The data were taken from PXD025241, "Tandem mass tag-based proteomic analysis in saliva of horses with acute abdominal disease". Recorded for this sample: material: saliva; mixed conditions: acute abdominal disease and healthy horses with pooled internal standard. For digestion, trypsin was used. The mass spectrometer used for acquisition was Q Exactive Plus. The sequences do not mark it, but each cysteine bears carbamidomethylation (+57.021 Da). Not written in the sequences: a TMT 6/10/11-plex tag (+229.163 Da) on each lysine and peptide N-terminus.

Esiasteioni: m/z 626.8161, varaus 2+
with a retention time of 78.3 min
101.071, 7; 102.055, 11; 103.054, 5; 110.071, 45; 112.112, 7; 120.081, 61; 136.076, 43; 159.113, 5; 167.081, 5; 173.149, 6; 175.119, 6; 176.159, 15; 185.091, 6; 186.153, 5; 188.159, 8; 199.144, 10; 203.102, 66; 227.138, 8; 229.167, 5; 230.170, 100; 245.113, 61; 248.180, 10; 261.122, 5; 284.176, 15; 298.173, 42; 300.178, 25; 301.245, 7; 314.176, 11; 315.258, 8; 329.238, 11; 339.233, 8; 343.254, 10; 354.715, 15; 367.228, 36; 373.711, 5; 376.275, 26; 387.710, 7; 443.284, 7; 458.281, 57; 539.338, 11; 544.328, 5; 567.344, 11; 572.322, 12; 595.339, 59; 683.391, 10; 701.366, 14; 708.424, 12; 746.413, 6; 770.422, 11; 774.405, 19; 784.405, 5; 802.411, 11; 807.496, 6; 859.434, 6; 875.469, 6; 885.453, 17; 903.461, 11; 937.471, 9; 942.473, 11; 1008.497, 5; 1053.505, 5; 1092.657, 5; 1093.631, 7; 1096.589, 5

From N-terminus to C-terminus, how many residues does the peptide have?
Peptide length = 8 residues.

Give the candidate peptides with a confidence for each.
HPYFYAPE - 90%

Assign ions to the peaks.
245.11: y2
367.23: b1
774.41: b4
387.71: b4++
937.47: b5
1008.50: b6
339.23: a1
746.41: a4
102.06: imm. E
110.07: imm. H
120.08: imm. F
136.08: imm. Y
230.17: whole tag

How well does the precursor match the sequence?
The error is +3.9 ppm, given a calculated m/z of 626.8136.

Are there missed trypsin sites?
Missed cleavages: none.

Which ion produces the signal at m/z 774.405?
The ion b4 accounts for m/z 774.405: the first 4 residues (HPYF), charge 1+.

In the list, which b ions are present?
b1, b4, b5 and b6.